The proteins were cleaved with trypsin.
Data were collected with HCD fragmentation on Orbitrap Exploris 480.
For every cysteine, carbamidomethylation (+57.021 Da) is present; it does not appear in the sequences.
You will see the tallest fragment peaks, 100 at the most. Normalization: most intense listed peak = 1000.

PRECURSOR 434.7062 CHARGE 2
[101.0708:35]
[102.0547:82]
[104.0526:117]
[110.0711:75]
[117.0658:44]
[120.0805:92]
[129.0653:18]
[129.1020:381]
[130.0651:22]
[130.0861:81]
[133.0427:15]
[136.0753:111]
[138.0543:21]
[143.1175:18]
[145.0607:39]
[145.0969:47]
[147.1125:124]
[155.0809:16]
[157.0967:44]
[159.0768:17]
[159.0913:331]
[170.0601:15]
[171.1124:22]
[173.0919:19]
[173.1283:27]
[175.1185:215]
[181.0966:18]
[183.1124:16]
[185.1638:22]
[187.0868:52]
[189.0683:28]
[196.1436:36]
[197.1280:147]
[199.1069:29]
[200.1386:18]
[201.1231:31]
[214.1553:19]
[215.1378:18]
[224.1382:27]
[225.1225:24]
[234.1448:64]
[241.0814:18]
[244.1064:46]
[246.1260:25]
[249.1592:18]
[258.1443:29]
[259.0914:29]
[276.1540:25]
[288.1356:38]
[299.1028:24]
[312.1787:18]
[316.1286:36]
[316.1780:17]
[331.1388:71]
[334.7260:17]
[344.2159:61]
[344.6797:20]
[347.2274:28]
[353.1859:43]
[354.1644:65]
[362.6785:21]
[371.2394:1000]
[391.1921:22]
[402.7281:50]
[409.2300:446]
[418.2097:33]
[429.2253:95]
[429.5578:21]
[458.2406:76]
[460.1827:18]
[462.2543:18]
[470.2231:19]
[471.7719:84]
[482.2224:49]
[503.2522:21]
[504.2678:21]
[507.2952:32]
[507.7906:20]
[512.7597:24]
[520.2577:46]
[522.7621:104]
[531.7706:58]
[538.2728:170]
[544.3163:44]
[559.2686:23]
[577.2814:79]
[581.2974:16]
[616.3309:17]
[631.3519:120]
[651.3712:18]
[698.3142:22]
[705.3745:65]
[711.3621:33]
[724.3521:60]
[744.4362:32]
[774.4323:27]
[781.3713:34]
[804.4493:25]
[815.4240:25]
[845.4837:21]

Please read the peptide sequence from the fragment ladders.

The precursor has m/z 434.7062 and charge 2+, which gives a neutral mass of 867.398 Da.

y series, read from the C-terminus, starting from water plus a proton (19.018):
y1 175.1185: +156.1007 = R
y2 312.1787: +137.0602 = H
y3 409.2300: +97.0513 = P
y4 538.2728: +129.0428 = E
y5 724.3521: +186.0793 = W
y6 781.3713: +57.0192 = G
From the last y ion to the intact peptide (MH+): 87.03 = S

b series | from N-terminus | start H+ (1.007):
b2 145.0607: +144.0534 = a gap that fits G + S (order open)
b3 331.1388: +186.0781 = W
b4 460.1827: +129.0439 = E
Remaining mass between the last b ion and MH+ - H2O: 390.21 = a stretch that the mass alone does not identify

We match the spectrum to SGWEPHR, calculated mass 867.399 Da.

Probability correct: 0.98
Ion assignments: 409.2300 y3, 159.0913 Imm-W, 175.1185 y1, 538.2728 y4, 102.0547 Imm-E, 110.0711 Imm-H, 331.1388 b3, 354.1644 y5-NH3²⁺, 724.3521 y5, 520.2577 y4-H2O, 117.0658 a2, 145.0607 b2, 781.3713 y6, 391.1921 y6²⁺, 362.6785 y5²⁺, 312.1787 y2, 460.1827 b4